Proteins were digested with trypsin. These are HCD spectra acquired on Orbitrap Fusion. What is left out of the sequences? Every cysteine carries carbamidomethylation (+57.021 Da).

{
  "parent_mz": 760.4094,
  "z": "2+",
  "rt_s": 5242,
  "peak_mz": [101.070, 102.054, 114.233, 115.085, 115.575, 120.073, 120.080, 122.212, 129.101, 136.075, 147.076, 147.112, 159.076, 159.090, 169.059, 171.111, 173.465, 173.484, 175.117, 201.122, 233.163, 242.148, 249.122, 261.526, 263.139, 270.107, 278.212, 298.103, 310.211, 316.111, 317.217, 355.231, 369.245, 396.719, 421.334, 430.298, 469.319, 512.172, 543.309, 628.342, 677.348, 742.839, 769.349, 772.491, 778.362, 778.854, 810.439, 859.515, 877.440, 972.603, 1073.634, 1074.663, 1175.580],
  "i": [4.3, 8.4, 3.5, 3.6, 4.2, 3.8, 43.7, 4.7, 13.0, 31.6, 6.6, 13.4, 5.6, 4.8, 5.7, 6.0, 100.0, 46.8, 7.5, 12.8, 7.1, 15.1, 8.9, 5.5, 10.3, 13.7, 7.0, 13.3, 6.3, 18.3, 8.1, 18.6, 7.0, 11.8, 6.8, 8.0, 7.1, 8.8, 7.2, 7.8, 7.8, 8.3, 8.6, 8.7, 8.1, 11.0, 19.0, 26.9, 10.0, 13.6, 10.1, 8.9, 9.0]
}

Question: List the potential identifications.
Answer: EGEMTLSSALALAVK
ID confidence: very strong

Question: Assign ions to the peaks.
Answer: 859.515 (y9) | 316.111 (b3) | 972.603 (y10) | 147.112 (y1) | 298.103 (b3-H2O) | 129.101 (y1-H2O) | 772.491 (y8) | 102.054 (a1) | 317.217 (y3) | 430.298 (y4) | 169.059 (b2-H2O) | 159.076 (a2)

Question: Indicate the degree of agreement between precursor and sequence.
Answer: We calculate m/z 760.4054, so the error is +5.2 ppm.

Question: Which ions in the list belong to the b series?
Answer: b3.